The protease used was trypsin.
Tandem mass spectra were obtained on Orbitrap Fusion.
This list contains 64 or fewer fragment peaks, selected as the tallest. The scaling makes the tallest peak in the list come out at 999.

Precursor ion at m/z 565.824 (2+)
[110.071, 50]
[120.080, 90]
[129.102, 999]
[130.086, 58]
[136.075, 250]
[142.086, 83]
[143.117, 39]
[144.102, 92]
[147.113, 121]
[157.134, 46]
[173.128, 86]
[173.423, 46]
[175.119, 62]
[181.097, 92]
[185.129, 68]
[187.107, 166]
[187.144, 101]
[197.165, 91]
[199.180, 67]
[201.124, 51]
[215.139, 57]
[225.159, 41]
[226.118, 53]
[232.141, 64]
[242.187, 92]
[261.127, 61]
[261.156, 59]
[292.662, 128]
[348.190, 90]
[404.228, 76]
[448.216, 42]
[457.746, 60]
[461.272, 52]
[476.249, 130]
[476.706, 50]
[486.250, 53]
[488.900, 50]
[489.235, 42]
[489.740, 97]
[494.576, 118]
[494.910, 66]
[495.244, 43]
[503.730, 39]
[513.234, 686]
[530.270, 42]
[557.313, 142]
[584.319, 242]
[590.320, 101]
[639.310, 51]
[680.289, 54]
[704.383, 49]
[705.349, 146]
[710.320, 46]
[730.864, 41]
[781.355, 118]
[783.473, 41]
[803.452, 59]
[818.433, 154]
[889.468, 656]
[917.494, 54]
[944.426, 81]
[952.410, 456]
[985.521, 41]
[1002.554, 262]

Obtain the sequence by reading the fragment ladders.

The precursor at m/z 565.824, charge 2+, has a neutral mass of 1129.633 Da.

y series from the C-terminal end, starting value H2O + H+ (19.018):
y1 147.113: +128.095 = K
y2 261.156: +114.043 = N
y3 348.190: +87.034 = S
y4 461.272: +113.082 = L/I
y5 590.320: +129.048 = E
y6 705.349: +115.029 = D
y7 818.433: +113.084 = L/I
y8 889.468: +71.035 = A
y9 1002.554: +113.086 = L/I
Subtract the last y ion from the whole peptide (MH+): 128.09 = K

From a start of one proton (1.007), the b ions read from the N-terminal end:
b2 242.187: +241.180 = a gap that may be K + L/I (this step gives no order)
b? 783.473: +541.286 = a gap (residues unknown)
The last b ion falls 329.16 short of MH+ minus water, which corresponds to a gap (residues unknown)

KIALDELSNK is the matched peptide, and its calculated mass is 1129.634 Da. The mass differences alone cannot distinguish L from I.

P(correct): 0.99
Fragment ions: 129.102: y1-H2O, 889.468: y8, 1002.554: y9, 818.433: y7, 705.349: y6, 557.313: parent-NH3^2, 147.113: y1, 590.320: y5, 242.187: b2, 348.190: y3, 261.156: y2, 130.086: y1-NH3, 461.272: y4, 985.521: y9-NH3, 225.159: b2-NH3, 783.473: b7